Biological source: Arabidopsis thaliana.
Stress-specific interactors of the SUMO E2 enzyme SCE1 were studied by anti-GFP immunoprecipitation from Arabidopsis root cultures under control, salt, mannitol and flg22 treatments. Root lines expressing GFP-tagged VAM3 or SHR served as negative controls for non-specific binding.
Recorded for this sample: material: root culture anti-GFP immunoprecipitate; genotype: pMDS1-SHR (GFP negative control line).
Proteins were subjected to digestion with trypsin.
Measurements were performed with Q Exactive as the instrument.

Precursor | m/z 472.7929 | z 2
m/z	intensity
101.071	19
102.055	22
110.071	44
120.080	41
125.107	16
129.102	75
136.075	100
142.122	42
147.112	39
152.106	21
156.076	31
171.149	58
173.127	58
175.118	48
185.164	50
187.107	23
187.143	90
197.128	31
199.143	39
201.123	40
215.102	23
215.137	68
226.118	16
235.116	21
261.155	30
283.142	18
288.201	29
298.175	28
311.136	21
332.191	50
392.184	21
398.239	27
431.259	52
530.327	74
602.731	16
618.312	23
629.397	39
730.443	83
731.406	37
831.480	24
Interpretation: LTTVVVANK
Confidence: near certain
Mods: none
Precursor error: +1.1 ppm
Bonds covered: 7 of 8
Measured neutral mass: 943.571 Da
Residues whose order the peaks leave open: L1-T2
Marked peaks:
  187.143 a2
  730.443 y7
  129.102 y1-H2O
  530.327 y5
  215.137 b2
  171.149 int. VV-CO
  173.127 int. TV-CO
  431.259 y4
  332.191 y3
  201.123 int. TV
  199.143 int. VV
  147.112 y1
  629.397 y6
  197.128 b2-H2O
  261.155 y2
  298.175 b3-H2O